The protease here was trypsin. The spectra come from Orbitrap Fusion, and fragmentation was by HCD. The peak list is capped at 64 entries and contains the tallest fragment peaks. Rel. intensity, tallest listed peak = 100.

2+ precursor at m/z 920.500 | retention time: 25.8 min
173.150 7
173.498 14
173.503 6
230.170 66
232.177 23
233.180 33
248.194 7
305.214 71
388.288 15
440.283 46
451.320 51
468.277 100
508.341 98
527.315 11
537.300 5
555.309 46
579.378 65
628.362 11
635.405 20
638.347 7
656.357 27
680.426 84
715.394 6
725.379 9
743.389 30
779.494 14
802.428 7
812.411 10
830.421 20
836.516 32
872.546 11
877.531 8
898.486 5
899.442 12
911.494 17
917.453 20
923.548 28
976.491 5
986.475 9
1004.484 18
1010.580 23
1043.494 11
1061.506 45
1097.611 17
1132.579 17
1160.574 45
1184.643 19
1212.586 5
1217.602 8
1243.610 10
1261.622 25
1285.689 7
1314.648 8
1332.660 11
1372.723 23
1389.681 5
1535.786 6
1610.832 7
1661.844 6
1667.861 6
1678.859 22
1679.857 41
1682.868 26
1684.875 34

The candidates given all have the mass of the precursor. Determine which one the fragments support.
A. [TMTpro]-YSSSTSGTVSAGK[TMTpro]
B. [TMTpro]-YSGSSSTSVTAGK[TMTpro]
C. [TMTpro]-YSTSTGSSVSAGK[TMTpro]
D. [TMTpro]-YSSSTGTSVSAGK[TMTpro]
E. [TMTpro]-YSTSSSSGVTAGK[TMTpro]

Final answer: E, [TMTpro]-YSTSSSSGVTAGK[TMTpro].

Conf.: 99%
Explained peaks:
ion	m/z
cleaved tag	305.214
a1	440.283
y1	451.320
b1	468.277
y2	508.341
a2	527.315
b2-H2O	537.300
b2	555.309
y3	579.378
a3	628.362
b3-H2O	638.347
b3	656.357
y4	680.426
a4	715.394
b4-H2O	725.379
b4	743.389
y5	779.494
a5	802.428
b5-H2O	812.411
b5	830.421
y6	836.516
b6-H2O	899.442
parent-H2O²⁺	911.494
b6	917.453
y7	923.548
a7	976.491
b7-H2O	986.475
b7	1004.484
y8	1010.580
b8-H2O	1043.494
b8	1061.506
y9	1097.611
a9	1132.579
b9	1160.574
y10	1184.643
b10-H2O	1243.610
b10	1261.622
y11	1285.689
b11-H2O	1314.648
b11	1332.660
y12	1372.723
b12	1389.681